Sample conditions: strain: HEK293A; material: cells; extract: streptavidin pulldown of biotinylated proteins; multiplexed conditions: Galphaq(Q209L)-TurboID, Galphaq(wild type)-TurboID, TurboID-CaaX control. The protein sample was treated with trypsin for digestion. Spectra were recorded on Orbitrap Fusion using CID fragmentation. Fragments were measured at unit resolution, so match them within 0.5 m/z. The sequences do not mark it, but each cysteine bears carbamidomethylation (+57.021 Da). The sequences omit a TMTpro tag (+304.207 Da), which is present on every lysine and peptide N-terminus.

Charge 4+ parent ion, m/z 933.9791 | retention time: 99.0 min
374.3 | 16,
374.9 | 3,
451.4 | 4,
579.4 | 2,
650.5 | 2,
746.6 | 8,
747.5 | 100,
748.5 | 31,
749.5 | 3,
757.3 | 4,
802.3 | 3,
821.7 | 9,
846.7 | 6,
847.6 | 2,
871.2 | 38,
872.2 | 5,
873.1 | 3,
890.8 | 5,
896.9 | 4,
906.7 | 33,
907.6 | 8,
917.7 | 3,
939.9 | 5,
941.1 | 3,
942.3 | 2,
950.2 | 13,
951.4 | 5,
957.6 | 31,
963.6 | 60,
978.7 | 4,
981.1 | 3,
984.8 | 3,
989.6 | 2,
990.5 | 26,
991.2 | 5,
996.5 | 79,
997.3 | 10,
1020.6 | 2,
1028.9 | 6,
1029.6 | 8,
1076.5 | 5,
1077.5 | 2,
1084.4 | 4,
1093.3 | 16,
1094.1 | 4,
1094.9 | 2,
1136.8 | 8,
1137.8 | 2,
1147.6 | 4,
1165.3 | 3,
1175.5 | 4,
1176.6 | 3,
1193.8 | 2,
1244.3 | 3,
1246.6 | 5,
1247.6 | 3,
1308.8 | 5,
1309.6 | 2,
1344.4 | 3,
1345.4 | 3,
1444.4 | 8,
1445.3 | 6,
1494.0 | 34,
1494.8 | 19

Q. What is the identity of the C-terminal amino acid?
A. It is lysine (K).

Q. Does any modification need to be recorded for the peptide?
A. No.

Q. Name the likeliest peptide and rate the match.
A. DEIVEIHEENEVASGTQSGGTEAEAVPAQK [99%]

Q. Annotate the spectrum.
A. 747.5 = y4, 871.2 = b12^2+, 1494.0 = b26^2+, 906.7 = b13^2+, 748.5 = y4 13C, 374.3 = y4^2+, 1093.3 = b17^2+, 950.2 = b14^2+, 821.7 = b11^2+, 1444.4 = b25^2+, 1136.8 = b18^2+, 846.7 = y5, 1308.8 = b22^2+, 1246.6 = y9, 978.7 = b15^2+, 451.4 = y1, 917.7 = y6, 1165.3 = b19^2+, 1244.3 = b21^2+, 1247.6 = y9 13C, 847.6 = y5 13C, 650.5 = y3, 579.4 = y2, 1193.8 = b20^2+

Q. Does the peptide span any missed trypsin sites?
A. No.